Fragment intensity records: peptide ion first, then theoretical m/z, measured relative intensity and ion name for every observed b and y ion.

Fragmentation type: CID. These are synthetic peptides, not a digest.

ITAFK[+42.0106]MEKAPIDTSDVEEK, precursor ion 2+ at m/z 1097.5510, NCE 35
405.198=0.06 "y3"
433.245=0.02 "b4"
504.266=0.17 "y4"
518.246=0.02 "y9^2"
531.786=0.04 "b9^2"
566.772=0.01 "y10^2"
580.313=0.03 "b10^2"
602.291=0.03 "y11^2"
603.350=0.11 "b5"
619.293=0.05 "y5"
636.855=0.01 "b11^2"
694.368=0.02 "b12^2"
706.325=0.09 "y6"
730.859=0.02 "y13^2"
734.391=0.05 "b6"
744.892=0.03 "b13^2"
788.408=0.03 "b14^2"
796.380=0.03 "y14^2"
807.373=0.54 "y7"
845.921=0.13 "b15^2"
863.433=0.17 "b7"
881.432=0.10 "y15^2"
895.456=0.04 "b16^2"
922.400=0.22 "y8"
954.967=0.21 "y16^2"
959.977=0.04 "b17^2"
990.485=0.15 "y17^2"
991.528=0.25 "b8"
1024.498=0.14 "b18^2"
1035.484=0.11 "y9"
1041.009=0.09 "y18^2"
1062.565=0.81 "b9"
1132.537=1.00 "y10"
1159.618=0.04 "b10"
1203.574=0.63 "y11"
1272.702=0.14 "b11"
1331.669=0.30 "y12"
1387.729=0.38 "b12"
1460.712=0.18 "y13"
1488.777=0.06 "b13"
1575.809=0.03 "b14"
1591.752=0.22 "y14"
1690.836=0.21 "b15"
1761.858=0.05 "y15"
1789.904=0.06 "b16"
1918.947=0.07 "b17"

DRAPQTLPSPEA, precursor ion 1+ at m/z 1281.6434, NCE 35
500.235=0.03 "y5"
669.331=0.01 "b6"
782.416=0.02 "b7"
939.478=0.04 "y9"
966.500=0.03 "b9"
1010.515=0.02 "y10"
1166.616=1.00 "y11"
1192.596=0.19 "b11"

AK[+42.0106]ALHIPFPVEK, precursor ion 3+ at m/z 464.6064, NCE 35
242.150=0.10 "b2"
282.169=0.29 "b5^2"
313.187=0.04 "b3"
338.711=0.58 "b6^2"
358.703=0.65 "y6^2"
387.237=0.02 "b7^2"
415.245=0.13 "y7^2"
426.271=0.02 "b4"
472.277=0.10 "y4"
483.774=0.04 "y8^2"
509.298=0.01 "b9^2"
540.316=0.07 "y9^2"
558.832=0.01 "b10^2"
563.330=0.65 "b5"
575.835=0.34 "y10^2"
619.345=0.03 "y5"
623.353=0.02 "b11^2"
660.887=0.05 "y11^2"
676.414=0.28 "b6"
716.398=1.00 "y6"
829.482=0.04 "y7"
920.535=0.01 "b8"

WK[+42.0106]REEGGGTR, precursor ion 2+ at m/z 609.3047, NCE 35
175.119=0.05 "y1"
276.167=0.04 "y2"
333.188=0.04 "y3"
357.192=0.16 "b2"
386.193=0.03 "b5^2"
390.210=0.07 "y4"
431.212=0.21 "y8^2"
443.214=0.02 "b7^2"
447.231=1.00 "y5"
471.725=0.04 "b8^2"
513.293=0.26 "b3"
516.265=0.12 "y9^2"
522.249=0.03 "b9^2"
576.274=0.51 "y6"
642.336=0.28 "b4"
705.316=0.49 "y7"
771.378=0.78 "b5"
828.400=0.12 "b6"
861.417=0.03 "y8"
885.421=0.11 "b7"
942.443=0.13 "b8"
1031.523=0.01 "y9"
1043.490=0.25 "b9"

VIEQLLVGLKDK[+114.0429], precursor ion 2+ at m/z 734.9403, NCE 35
213.160=0.01 "b2"
261.156=0.07 "y1"
342.202=0.03 "b3"
376.183=0.15 "y2"
470.261=0.05 "b4"
504.278=0.36 "y3"
547.353=0.02 "b10^2"
564.343=0.01 "y9^2"
583.345=0.16 "b5"
617.362=0.16 "y4"
628.864=0.13 "y10^2"
674.383=1.00 "y5"
685.406=0.05 "y11^2"
696.429=0.24 "b6"
773.452=0.39 "y6"
795.497=0.26 "b7"
852.519=0.12 "b8"
886.536=0.29 "y7"
965.603=0.19 "b9"
999.620=0.09 "y8"
1093.698=0.02 "b10"
1127.678=0.03 "y9"
1208.725=0.11 "b11"
1256.721=0.03 "y10"

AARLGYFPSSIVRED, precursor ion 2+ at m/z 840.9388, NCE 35
299.183=0.06 "b3"
403.206=0.03 "y7^2"
412.267=0.03 "b4"
419.188=0.04 "y3"
438.740=0.01 "b8^2"
469.288=0.01 "b5"
518.257=0.05 "y4"
525.267=0.04 "y9^2"
582.314=0.01 "b11^2"
606.798=0.01 "y10^2"
631.341=0.06 "y5"
632.352=0.13 "b6"
691.851=0.04 "y12^2"
709.899=0.46 "b13^2"
718.373=0.15 "y6"
769.902=0.13 "y13^2"
774.420=1.00 "b14^2"
779.420=0.41 "b7"
805.405=0.13 "y7"
876.473=0.03 "b8"
902.458=0.58 "y8"
963.505=0.06 "b9"
1049.526=0.30 "y9"
1050.537=0.24 "b10"
1163.621=0.20 "b11"
1212.589=0.13 "y10"
1262.689=0.16 "b12"
1269.611=0.29 "y11"
1382.695=0.27 "y12"

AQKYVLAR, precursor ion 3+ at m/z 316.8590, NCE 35
175.119=0.05 "y1"
180.124=0.22 "y3^2"
200.103=0.08 "b2"
229.658=0.04 "y4^2"
246.156=0.51 "y2"
295.668=0.28 "b5^2"
311.190=0.09 "y5^2"
328.198=0.02 "b3"
352.211=0.14 "b6^2"
359.240=1.00 "y3"
375.237=0.41 "y6^2"
387.729=0.01 "b7^2"
439.266=0.11 "y7^2"
458.309=0.07 "y4"
491.261=0.09 "b4"
590.330=0.11 "b5"

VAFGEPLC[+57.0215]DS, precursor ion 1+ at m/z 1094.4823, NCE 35
381.107=0.06 "y3"
504.245=0.02 "b5"
591.244=1.00 "y5"
601.298=0.02 "b6"
714.382=0.15 "b7"
720.287=0.04 "y6"
777.308=0.09 "y7"
874.413=0.34 "b8"
924.377=0.40 "y8"
989.440=0.57 "b9"
995.414=0.02 "y9"

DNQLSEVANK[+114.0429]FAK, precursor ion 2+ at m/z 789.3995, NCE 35
230.077=0.02 "b2"
358.136=0.21 "b3"
365.218=0.14 "y3"
446.256=0.01 "y7^2"
471.220=0.22 "b4"
554.293=0.02 "y9^2"
558.252=0.08 "b5"
607.356=0.18 "y4"
610.835=0.03 "y10^2"
674.865=0.09 "y11^2"
680.828=0.01 "b11^2"
687.294=0.08 "b6"
716.347=0.02 "b12^2"
721.399=0.46 "y5"
731.886=0.12 "y12^2"
792.436=0.05 "y6"
857.400=0.09 "b8"
891.505=0.45 "y7"
971.443=0.04 "b9"
1020.547=0.36 "y8"
1107.579=1.00 "y9"
1213.581=0.07 "b10"
1220.663=0.27 "y10"
1348.722=0.01 "y11"
1360.649=0.05 "b11"
1431.686=0.10 "b12"

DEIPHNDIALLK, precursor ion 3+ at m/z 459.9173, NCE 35
245.077=0.28 "b2"
358.161=0.09 "b3"
444.318=0.07 "y4"
467.717=0.02 "b8^2"
510.795=0.85 "y9^2"
567.338=1.00 "y10^2"
631.859=0.01 "y11^2"
786.472=0.02 "y7"

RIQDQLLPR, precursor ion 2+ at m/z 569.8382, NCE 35
175.119=0.02 "y1"
272.172=0.08 "y2"
385.256=0.03 "y3"
398.251=0.03 "b3"
498.340=0.03 "y4"
513.278=1.00 "b4"
626.398=0.99 "y5"
641.337=0.05 "b5"
741.425=0.04 "y6"
754.421=0.09 "b6"
867.505=0.26 "b7"
869.484=0.05 "y7"
964.557=0.03 "b8"
982.568=0.09 "y8"

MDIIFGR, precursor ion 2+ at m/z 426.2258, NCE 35
175.119=0.02 "y1"
232.140=0.12 "y2"
247.075=0.62 "b2"
303.192=0.08 "y5^2"
360.159=0.58 "b3"
360.706=0.07 "y6^2"
379.209=0.87 "y3"
473.243=0.24 "b4"
492.293=1.00 "y4"
605.377=0.90 "y5"
620.311=0.06 "b5"
720.404=0.36 "y6"